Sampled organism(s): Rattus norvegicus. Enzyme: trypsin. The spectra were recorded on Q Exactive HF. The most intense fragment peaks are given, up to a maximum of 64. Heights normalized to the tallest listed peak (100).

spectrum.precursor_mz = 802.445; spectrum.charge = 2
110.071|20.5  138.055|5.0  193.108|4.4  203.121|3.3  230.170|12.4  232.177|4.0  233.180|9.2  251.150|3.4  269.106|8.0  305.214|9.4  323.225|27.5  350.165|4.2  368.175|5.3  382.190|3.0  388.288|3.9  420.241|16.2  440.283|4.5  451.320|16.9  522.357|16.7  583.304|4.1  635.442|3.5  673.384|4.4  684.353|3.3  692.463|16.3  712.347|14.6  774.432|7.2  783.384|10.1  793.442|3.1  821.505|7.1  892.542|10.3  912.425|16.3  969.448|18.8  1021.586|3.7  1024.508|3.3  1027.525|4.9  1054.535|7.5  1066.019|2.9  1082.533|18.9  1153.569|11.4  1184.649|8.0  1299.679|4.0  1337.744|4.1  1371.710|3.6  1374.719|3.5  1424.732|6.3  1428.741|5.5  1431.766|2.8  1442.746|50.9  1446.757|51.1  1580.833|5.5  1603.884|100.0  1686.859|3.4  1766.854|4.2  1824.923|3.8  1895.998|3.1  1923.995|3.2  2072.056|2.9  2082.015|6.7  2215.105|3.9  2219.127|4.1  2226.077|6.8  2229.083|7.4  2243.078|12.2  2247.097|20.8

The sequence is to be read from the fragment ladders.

Precursor m/z 802.445, charge 2+, neutral mass 1602.875 Da.

y fragments, read from the C-terminus, starting with one water and one proton (19.018):
y1 451.320: +432.302 = K(+304.21)
y2 522.357: +71.037 = A
y3 635.442: +113.085 = L/I
y4 692.463: +57.021 = G
y5 821.505: +129.042 = E
y6 892.542: +71.037 = A
y7 1021.586: +129.044 = E
y8 1184.649: +163.063 = Y
Step from the last y ion to MH+: 419.23 = D with the terminal +304.21

b ladder (N-terminus first), start = proton (1.007):
b1 420.241: +419.234 = D with the terminal +304.21
b2 583.304: +163.063 = Y
b3 712.347: +129.043 = E
b4 783.384: +71.037 = A
b5 912.425: +129.041 = E
b6 969.448: +57.023 = G
b7 1082.533: +113.085 = L/I
b8 1153.569: +71.036 = A
From: last b ion; to: whole peptide (MH+ - H2O); difference: 432.30 = K(+304.21)

Spectrum assigned to [+304.2071]-DYEAEGIAK[+304.2071] (calc. 1602.875 Da). Note that the steps do not separate L from I.

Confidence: 99%
Matched peaks:
305.214 → tag ion
420.241 → b1
451.320 → y1
522.357 → y2
583.304 → b2
635.442 → y3
684.353 → a3
692.463 → y4
712.347 → b3
783.384 → b4
793.442 → precursor-H2O++
821.505 → y5
892.542 → y6
912.425 → b5
969.448 → b6
1021.586 → y7
1054.535 → a7
1082.533 → b7
1153.569 → b8
1184.649 → y8
1603.884 → precursor